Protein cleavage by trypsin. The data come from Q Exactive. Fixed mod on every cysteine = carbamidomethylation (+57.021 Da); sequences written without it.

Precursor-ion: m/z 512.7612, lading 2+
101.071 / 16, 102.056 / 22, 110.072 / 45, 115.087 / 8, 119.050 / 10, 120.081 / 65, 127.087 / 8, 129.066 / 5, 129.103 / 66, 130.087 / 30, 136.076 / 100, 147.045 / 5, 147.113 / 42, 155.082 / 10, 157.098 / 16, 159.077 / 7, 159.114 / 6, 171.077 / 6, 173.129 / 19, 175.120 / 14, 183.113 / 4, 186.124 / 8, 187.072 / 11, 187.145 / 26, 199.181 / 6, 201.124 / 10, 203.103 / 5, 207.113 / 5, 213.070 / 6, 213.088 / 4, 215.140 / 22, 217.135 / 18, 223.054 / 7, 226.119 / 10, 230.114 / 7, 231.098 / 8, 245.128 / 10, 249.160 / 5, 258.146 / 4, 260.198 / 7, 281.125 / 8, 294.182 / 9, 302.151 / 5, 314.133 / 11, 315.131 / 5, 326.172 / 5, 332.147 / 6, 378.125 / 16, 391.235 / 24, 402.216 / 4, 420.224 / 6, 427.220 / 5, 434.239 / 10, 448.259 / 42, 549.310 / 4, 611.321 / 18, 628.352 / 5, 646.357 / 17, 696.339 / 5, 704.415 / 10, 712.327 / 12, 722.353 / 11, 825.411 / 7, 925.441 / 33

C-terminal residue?
Lysine, symbol K.

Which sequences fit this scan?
{"VGEQYGPFK": "99%"}

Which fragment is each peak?
101.07 -> immonium Q, 102.06 -> immonium E, 120.08 -> immonium F, 127.09 -> internal GP-28, 129.10 -> a(2), 130.09 -> y(1)-17, 136.08 -> immonium Y, 147.11 -> y(1), 155.08 -> internal GP, 157.10 -> b(2), 159.08 -> internal GE-28, 187.07 -> internal GE, 217.14 -> internal PF-28, 245.13 -> internal PF, 258.15 -> a(3), 294.18 -> y(2), 302.15 -> internal GPF, 315.13 -> internal GEQ, 391.24 -> y(3), 448.26 -> y(4), 611.32 -> y(5), 722.35 -> y(6)-17, 925.44 -> y(8)

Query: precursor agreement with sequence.
The error is +5.2 ppm, given a calculated m/z of 512.7585.

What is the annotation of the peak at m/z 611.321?
At m/z 611.321: y(5), corresponding to the last 5 residues (YGPFK), charge 1+.